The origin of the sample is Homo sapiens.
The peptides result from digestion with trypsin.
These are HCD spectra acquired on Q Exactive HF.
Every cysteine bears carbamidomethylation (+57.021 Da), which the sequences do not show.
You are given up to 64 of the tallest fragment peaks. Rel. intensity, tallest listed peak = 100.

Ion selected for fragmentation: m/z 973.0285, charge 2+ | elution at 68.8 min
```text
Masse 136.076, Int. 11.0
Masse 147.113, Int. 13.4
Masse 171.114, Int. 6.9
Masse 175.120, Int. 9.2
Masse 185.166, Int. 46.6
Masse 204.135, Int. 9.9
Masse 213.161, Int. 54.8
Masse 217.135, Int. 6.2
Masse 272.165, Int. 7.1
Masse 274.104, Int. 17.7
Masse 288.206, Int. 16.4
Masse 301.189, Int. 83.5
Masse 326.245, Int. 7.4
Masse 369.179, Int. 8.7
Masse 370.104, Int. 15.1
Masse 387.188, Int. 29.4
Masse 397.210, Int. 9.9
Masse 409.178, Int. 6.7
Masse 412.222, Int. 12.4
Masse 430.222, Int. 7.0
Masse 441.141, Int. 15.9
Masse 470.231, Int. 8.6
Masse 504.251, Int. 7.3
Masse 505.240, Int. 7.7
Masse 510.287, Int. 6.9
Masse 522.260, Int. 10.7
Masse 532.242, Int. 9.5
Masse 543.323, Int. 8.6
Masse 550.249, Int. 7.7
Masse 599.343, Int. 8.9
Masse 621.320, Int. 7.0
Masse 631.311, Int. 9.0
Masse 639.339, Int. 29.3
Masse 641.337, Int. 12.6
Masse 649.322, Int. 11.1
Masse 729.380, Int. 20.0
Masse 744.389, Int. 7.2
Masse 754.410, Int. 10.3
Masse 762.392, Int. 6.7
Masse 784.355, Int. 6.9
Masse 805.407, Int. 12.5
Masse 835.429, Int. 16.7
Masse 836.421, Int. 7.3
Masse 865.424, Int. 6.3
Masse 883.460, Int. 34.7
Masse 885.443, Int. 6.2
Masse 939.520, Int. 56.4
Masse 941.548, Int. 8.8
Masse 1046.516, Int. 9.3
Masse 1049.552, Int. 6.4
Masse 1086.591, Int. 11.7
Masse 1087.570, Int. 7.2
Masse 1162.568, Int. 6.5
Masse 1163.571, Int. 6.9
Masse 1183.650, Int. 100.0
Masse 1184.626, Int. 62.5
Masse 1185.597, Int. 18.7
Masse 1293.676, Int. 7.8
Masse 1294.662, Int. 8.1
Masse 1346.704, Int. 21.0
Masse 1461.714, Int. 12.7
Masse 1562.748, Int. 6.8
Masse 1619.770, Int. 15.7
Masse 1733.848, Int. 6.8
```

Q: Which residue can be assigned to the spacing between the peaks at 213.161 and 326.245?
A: The two peaks differ by 113.084; this matches leucine or isoleucine (L/I), residue mass 113.084.

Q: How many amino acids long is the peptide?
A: Peptide length = 18 residues.

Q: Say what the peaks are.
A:
- y1 +K, 147.113
- y2 +G, 204.135
- y3 +P, 301.189
- y5 +LE, 543.323
- y7 +GE, 729.380
- y9 +PL, 939.520
- y10 +F, 1086.591
- y11 +P, 1183.650
- y12 +Y, 1346.704
- b2 +VI, 213.161
- b3 +L, 326.245
- b6 +GTD, 599.343
- y4-H2O, 412.222
- b7-H2O, 744.389
- a2, 185.166
- internal LG, 171.114
- internal GTD, 274.104
- internal LGTD, 387.188
- internal PLGE, 397.210
- internal PLGELE, 639.339
- immonium Y, 136.076

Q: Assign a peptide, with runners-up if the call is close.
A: VILGTDYPFPLGELEPGK
Certainty: very strong, 99%
Runners-up: n/a

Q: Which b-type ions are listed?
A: b2, b3 and b6.

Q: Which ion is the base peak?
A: For m/z 1183.650, the assignment is y11: the last 11 residues (PFPLGELEPGK), charge 1+.

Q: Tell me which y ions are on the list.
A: y1, y2, y3, y5, y7, y9, y10, y11 and y12.

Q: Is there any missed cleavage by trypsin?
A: Zero.